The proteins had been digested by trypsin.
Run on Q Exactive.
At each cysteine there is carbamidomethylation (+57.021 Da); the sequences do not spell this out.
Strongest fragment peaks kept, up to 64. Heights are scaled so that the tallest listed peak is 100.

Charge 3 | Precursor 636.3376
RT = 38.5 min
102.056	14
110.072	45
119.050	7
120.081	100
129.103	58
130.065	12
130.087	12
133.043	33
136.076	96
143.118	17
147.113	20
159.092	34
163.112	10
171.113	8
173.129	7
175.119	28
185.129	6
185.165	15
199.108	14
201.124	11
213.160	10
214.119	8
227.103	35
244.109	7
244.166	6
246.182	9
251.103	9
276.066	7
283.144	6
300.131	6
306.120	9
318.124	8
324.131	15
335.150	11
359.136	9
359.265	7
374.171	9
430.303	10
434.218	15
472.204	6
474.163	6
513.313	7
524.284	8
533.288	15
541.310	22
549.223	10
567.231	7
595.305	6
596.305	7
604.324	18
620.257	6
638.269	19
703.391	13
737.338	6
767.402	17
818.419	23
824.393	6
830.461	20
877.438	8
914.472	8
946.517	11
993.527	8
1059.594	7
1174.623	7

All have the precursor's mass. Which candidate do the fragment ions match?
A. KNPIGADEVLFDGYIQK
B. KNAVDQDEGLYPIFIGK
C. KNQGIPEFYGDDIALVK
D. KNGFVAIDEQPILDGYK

The answer is C.

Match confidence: 0.99
Peaks accounted for: 120.08 (imm(F)) | 136.08 (imm(Y)) | 129.10 (y1-H2O) | 541.31 (b5) | 830.46 (y8) | 147.11 (y1) | 767.40 (b7) | 102.06 (imm(E)) | 130.09 (y1-NH3) | 430.30 (y4) | 374.17 (internal PEF) | 246.18 (y2) | 524.28 (b5-NH3) | 993.53 (y9) | 914.47 (b8) | 513.31 (a5) | 359.27 (y3) | 300.13 (internal NQG)